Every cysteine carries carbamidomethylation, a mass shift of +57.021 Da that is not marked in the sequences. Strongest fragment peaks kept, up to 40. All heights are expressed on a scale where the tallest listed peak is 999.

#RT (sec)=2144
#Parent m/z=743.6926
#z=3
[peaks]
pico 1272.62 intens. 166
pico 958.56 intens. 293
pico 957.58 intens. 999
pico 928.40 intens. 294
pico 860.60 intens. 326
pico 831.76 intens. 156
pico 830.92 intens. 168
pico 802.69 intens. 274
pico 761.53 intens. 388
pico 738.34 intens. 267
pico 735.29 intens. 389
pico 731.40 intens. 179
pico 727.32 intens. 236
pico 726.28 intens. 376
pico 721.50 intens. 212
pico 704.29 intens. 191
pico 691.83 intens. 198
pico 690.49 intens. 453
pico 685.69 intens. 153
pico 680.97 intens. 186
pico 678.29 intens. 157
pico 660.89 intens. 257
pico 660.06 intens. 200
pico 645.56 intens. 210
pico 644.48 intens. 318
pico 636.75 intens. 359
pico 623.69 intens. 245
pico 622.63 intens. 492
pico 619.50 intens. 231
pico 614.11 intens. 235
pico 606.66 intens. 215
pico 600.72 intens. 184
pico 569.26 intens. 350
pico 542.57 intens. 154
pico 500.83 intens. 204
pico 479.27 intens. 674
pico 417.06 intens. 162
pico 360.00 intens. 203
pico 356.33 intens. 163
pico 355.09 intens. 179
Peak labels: y9^2 (479.27) | b6 (569.26) | b13^2 (636.75) | b14^2 (685.69) | y6 (690.49) | b15^2 (735.29) | y7 (761.53) | y15^2 (802.69) | y16^2 (830.92) | y8 (860.60) | y18^2 (928.40) | y9 (957.58) | y9 iso1 (958.56) | b13 (1272.62)
Proposed peptides:
1) LGGFGHGTTYSGHPVACAVANR 90%
Calculated monoisotopic mass: 2228.0545 Da
Mass error: +0.7 ppm
Explained intensity: 48%
Bonds covered: 7 of 21
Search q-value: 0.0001
Order not fixed by the main ion series: L1-F4, G5-H6, T8-H13, C17-R22

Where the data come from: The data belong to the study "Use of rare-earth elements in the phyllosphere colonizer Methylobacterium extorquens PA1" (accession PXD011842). Biological source: Methylorubrum extorquens PA1. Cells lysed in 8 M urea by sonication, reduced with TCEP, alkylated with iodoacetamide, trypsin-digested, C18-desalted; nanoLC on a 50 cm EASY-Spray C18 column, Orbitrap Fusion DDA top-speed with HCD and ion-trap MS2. The sample: strain: PA1; material: bacterial cells; setting: in planta (Arabidopsis thaliana phyllosphere). The sample was digested using trypsin. How were the spectra acquired? On Orbitrap Fusion, using HCD. MS2 resolution: low (0.5 m/z tolerance).